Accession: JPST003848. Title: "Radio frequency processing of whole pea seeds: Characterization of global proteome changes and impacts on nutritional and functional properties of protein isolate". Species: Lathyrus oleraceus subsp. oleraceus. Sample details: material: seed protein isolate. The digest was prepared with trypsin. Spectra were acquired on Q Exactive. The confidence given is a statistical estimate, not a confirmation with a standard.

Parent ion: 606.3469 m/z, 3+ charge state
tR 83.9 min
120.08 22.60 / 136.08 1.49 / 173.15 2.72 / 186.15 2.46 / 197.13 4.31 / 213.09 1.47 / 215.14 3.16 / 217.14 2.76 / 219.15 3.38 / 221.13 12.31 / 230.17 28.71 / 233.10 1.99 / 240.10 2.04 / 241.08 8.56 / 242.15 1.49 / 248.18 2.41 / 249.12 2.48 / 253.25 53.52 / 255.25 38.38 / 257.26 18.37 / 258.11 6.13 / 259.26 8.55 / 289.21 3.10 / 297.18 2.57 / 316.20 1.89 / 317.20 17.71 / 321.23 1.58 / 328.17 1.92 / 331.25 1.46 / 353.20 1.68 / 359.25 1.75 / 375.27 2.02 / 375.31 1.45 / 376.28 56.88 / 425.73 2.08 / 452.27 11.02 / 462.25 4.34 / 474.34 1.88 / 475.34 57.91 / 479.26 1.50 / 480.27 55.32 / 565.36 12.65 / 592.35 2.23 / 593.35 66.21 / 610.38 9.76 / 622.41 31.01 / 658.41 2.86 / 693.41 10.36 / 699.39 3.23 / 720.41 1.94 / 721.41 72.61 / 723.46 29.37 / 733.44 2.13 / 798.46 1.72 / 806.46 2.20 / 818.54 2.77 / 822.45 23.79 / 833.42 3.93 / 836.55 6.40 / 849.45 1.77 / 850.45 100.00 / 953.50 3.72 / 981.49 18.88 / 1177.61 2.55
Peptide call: [TMT6plex]-SYLQEMLTFVK[TMT6plex] - secure
Mods: a TMT 6/10/11-plex tag on the N-terminus and a TMT 6/10/11-plex tag on K11 | Molecular formula: C79[13C]8H139N15[15N]2O22S | Calculated mass: 1816.0210 Da | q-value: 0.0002 | From protein: Cytochrome b-c1 complex subunit 7 (KIW84_060807, A0A9D4W0N2) | Protein positions: 92-102 | Protein's organism: Pisum sativum
Interpreted peaks:
Imm-F: 120.08
Imm-Y: 136.08
int LT-18: 197.13
int LT: 215.14
int TF-28: 221.13
cleaved tag: 230.17
int QE-18: 240.10
int LQ: 242.15
int TF: 249.12
int QE: 258.11
a1: 289.21
b1: 317.20
y1-17: 359.25
y1: 376.28
a2: 452.27
b2-18: 462.25
y2: 475.34
b2: 480.27
a3: 565.36
b3: 593.35
y3: 622.41
a4: 693.41
b4: 721.41
y4: 723.46
y5-18: 818.54
a5: 822.45
b5-17: 833.42
y5: 836.55
b5: 850.45
a6: 953.50
b6: 981.49
b8-18: 1177.61